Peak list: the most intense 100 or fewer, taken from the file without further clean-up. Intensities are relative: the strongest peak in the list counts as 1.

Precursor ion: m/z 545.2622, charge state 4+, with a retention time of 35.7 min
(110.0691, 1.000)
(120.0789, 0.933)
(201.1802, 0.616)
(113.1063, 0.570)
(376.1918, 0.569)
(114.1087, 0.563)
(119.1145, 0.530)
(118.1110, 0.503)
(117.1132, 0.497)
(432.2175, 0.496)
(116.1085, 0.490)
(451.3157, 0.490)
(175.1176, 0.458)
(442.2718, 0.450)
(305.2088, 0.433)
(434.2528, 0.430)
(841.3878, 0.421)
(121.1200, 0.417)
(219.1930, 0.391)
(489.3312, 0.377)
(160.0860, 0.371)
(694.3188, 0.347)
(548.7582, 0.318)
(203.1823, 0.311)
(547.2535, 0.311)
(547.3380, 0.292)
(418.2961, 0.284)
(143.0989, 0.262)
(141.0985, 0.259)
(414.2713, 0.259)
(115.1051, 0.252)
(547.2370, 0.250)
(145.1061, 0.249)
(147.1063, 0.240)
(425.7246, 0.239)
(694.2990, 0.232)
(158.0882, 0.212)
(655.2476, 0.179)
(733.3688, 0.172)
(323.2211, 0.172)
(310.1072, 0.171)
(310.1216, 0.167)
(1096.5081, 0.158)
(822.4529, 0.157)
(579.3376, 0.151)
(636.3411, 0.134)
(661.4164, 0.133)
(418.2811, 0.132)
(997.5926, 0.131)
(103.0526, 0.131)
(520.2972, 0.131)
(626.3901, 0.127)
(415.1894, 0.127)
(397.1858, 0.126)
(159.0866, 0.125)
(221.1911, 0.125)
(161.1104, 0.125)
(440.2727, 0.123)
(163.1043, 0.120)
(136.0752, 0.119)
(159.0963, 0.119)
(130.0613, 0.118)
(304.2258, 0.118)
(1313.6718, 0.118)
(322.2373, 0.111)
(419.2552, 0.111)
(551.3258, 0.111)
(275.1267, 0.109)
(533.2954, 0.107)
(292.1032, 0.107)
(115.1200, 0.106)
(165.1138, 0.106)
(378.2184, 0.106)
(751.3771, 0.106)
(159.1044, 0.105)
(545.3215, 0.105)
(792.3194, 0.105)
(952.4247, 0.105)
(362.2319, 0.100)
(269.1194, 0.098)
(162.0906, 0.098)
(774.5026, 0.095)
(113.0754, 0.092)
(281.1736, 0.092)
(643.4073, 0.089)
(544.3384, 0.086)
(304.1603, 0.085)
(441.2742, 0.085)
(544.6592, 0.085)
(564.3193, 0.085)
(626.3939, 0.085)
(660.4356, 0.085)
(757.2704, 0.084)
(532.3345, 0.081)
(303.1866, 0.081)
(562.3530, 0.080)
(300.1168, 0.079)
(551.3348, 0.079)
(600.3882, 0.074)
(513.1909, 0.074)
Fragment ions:
175.12 y1 +R
304.16 y2 +E
432.22 y3 +Q
547.25 y4 +D
694.32 y5 +F
841.39 y6 +F
442.27 b1 +[iTRAQ8plex]-H
636.34 b3 +HG
751.38 b4 +D
376.19 b4^2
425.72 b5^2 +V
1096.51 b7 +MD
548.76 b7^2
415.19 y3-NH3
952.42 y7-NH3
733.37 b4-H2O
414.27 a1
551.33 a2
110.07 Imm-H
305.21 intact tag
113.11 tag reporter
114.11 tag reporter
115.11 tag reporter
115.12 tag reporter
116.11 tag reporter
117.11 tag reporter
118.11 tag reporter
119.11 tag reporter
121.12 tag reporter
Candidates, best first:
- [iTRAQ8plex]-HHGDVMDLQFFDQER	99%
Modified residues: an iTRAQ 8-plex tag on the N-terminus
Formula: C88[13C]7H140N27[15N]O29S
Protein match: Nucleoporin Nup43 (Nup43, P59235)
Position in protein: 73-87
Observed mass: 2177.020 Da

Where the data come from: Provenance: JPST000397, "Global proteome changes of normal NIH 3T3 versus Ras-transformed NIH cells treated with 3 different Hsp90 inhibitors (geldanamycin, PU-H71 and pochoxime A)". Species of origin: Mus musculus. An isogenic pair of normal and Ras-transformed NIH-3T3 mouse fibroblasts was used to test how three chemically different Hsp90 inhibitors (geldanamycin, PU-H71, pochoxime A) change the proteome, and whether transformed cells are more sensitive. Cells were treated at IC25 doses or with DMSO for 24 h, and the eight conditions were multiplexed with iTRAQ 8-plex in three biological experiments, each fractionated before LC-MS/MS. Experimental condition: material: cultured fibroblast cells; time: 24 h treatment; medium: DMEM with 10% fetal bovine serum; mixed in run: normal NIH-3T3 and Ras-transformed NIH-3T3 cells treated with vehicle (DMSO), geldanamycin, PU-H71 or pochoxime A. Digest: trypsin. Instrument: TripleTOF 5600.